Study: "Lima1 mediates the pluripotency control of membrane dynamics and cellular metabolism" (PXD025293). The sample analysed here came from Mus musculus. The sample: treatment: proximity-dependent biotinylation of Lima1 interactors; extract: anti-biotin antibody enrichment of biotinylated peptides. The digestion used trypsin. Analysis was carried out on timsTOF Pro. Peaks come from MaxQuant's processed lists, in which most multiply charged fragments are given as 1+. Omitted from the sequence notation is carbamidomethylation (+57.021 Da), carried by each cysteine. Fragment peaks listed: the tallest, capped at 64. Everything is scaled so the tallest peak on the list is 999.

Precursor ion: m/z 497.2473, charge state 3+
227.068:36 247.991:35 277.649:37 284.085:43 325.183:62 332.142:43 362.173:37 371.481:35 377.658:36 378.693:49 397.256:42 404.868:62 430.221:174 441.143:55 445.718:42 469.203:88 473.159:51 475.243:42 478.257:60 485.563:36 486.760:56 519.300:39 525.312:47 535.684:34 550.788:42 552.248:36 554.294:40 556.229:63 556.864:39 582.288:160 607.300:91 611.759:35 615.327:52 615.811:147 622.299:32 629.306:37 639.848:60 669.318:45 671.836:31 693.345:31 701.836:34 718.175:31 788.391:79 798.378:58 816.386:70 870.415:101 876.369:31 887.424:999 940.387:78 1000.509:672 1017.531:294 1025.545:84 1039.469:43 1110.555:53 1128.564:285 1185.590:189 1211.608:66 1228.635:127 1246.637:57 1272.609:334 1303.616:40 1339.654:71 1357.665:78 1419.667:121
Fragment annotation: 887.424 is b8, 1000.509 is b9, 1128.564 is b10, 582.288 is b5, 469.203 is b4, 788.391 is a7, 1357.665 is b12, 1339.654 is b12-H2O, 816.386 is b7, 1211.608 is b11-H2O, 798.378 is b7-H2O, 1110.555 is b10-H2O, 669.318 is b6, 332.142 is b3, 554.294 is a5
Best candidate: GHHHLSFALQTQN
Chance of being right: 99%
Could also be: none
Modifications: none; Calculated mass: 1488.7222 Da; Share of listed intensity explained: 45%; Residues the ladder does not order: G1-H3, T11-Q12